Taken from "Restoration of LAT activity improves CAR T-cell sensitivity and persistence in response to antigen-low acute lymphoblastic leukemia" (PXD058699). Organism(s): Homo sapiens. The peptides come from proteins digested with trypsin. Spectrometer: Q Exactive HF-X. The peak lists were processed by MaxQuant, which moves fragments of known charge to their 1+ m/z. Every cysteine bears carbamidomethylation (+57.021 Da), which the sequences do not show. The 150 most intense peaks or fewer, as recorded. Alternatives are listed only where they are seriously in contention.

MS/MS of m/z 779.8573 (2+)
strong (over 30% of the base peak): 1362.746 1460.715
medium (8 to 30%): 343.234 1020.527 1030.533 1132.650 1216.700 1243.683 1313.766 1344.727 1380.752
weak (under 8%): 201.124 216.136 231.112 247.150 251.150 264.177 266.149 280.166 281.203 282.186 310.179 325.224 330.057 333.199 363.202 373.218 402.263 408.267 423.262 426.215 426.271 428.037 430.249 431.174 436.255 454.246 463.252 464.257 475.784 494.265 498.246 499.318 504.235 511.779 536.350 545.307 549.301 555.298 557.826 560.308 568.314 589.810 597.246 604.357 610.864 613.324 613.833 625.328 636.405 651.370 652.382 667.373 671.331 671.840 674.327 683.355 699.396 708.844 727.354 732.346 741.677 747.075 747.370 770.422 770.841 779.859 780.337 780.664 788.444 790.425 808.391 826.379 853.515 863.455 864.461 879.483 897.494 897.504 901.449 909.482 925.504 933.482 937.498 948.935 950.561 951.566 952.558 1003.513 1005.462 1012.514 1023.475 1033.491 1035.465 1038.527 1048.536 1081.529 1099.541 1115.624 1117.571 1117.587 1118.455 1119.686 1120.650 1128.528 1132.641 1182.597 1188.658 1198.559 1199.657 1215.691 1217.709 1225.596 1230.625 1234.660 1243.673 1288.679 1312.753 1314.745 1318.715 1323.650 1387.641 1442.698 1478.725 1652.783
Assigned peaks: y3 +PVK at 343.234, y10 at 1230.625, b8 at 1035.465, y3-H2O at 325.224, y4-H3PO4 at 426.271, y6-H3PO4 at 636.405, y10-H3PO4 at 1132.650, b2-H3PO4 at 231.112, b6-H3PO4 at 727.354, b8-H3PO4 at 937.498, parent-H2O^2+ at 770.841, parent^2+ at 779.859
Top candidate: FT(+79.97)PERNPIT(+79.97)PVK
Probability: 90%
Modified residues: phosphorylation on T2 and phosphorylation on T9; Elemental formula: C64H105N17O24P2; Calculated monoisotopic mass: 1557.6994 Da; Error: +0.4 ppm; From protein: Transcription factor E2F7 (E2F7, Q96AV8); Position in protein: 60-71